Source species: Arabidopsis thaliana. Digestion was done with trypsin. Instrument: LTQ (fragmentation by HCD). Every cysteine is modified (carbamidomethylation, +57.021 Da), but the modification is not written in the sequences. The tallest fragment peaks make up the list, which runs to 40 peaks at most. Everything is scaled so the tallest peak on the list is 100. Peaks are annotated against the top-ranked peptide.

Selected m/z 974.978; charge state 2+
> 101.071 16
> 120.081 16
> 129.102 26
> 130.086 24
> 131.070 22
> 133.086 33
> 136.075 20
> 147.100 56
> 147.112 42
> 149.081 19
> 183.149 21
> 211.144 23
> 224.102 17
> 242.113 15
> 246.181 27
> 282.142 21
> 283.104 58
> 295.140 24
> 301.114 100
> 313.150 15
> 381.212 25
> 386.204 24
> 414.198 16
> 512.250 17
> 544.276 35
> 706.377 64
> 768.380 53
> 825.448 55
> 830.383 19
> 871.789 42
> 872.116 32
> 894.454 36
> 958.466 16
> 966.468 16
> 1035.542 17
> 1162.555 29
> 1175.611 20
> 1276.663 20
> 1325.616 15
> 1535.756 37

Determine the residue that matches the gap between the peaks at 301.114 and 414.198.
The spacing comes out at 113.084. That corresponds to leucine or isoleucine (L/I), residue mass 113.084.

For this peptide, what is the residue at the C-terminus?
The residue is lysine (K).

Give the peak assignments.
y1 147.112, y2 246.181, y6 706.377, y8 958.466, y10 1162.555, y11 1325.616, y13 1535.756, y13 2+ 768.380, b3 301.114, b4 414.198, y1-H2O 129.102, y1-NH3 130.086, b3-H2O 283.104, a4 386.204, precursor-NH3 2+ 966.468, internal LP-CO 183.149, internal LP 211.144, immonium F 120.081, immonium Y 136.075

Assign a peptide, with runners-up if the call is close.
{"EGNLPLYGFHDPESFVK": "confident"}

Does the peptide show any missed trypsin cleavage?
None were missed.

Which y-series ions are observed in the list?
y1, y2, y6, y8, y10, y11 and y13.

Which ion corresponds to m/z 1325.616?
Ion y11 is the peak at m/z 1325.616: the last 11 residues (YGFHDPESFVK), charge 1+.

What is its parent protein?
6-phosphogluconate dehydrogenase, decarboxylating 2 (PGD2, Q9FWA3), residues 51 to 67.